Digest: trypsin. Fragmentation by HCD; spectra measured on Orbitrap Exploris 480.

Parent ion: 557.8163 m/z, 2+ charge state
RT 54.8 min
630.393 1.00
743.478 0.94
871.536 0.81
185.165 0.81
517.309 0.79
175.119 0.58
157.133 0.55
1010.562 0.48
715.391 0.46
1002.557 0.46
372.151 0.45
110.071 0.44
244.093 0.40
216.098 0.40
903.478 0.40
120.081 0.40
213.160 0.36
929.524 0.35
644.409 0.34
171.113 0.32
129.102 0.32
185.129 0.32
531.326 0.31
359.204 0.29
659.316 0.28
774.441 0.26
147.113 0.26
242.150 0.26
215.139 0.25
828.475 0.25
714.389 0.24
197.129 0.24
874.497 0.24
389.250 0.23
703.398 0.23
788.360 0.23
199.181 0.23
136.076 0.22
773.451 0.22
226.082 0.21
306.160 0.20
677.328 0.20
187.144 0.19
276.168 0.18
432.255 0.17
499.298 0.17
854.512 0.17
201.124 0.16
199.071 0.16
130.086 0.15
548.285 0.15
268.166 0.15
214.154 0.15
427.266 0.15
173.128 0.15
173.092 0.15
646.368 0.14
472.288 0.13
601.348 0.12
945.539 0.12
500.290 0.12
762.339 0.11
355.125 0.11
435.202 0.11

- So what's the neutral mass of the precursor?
  1113.618 Da; that is (m/z − 1.00728) times 2.

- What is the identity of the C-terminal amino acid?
  It is arginine (R).

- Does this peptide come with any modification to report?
  Nope.

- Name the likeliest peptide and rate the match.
  NEQLIQLTR
Confidence: confident

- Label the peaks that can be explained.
  - 175.12: y1+
- 216.10: a2+
- 226.08: b2-H2O+
- 244.09: b2+
- 276.17: y2+
- 355.13: b3-NH3+
- 372.15: b3+
- 389.25: y3+
- 427.27: y7-H2O++
- 499.30: y4-H2O+
- 517.31: y4+
- 630.39: y5+
- 743.48: y6+
- 854.51: y7-NH3+
- 871.54: y7+
Apparently also in the isolation window: IGATEIVIGSR (2+), giving b2+ 171.11, b3+ 242.15, y4+ 432.26, y5+ 531.33, y6+ 644.41, y7+ 773.45, y8+ 874.50, y9+ 945.54, y10+ 1002.56